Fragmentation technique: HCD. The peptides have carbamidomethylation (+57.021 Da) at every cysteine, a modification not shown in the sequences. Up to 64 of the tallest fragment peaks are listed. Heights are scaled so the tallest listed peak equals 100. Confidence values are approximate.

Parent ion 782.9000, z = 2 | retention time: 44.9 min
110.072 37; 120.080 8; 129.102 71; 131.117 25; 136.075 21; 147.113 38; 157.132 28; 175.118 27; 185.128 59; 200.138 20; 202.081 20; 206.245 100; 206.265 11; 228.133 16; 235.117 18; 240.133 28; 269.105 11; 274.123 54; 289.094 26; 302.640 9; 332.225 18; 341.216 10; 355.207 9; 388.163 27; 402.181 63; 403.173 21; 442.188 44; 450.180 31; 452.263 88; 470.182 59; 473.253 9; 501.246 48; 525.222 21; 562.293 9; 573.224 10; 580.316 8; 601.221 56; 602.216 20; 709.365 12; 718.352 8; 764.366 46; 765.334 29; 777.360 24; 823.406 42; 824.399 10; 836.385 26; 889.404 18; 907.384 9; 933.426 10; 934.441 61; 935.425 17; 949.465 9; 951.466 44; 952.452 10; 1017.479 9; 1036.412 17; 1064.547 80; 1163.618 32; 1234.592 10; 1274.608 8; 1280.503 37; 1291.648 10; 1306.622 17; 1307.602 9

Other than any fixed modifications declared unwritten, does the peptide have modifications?
No reportable modification.

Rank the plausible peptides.
1. ICQVIQNEQPHAK: 0.99

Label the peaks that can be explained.
452.26 = y4, 1064.55 = y9, 129.10 = y1-H2O, 402.18 = b3, 934.44 = y8-NH3, 274.12 = b2, 501.25 = b4, 951.47 = y8, 823.41 = y7, 147.11 = y1, 110.07 = imm. H, 1163.62 = y10, 388.16 = int. CQV, 200.14 = y2-H2O, 709.37 = y6, 341.22 = int. QVI, 473.25 = a4, 355.21 = y3, 580.32 = y5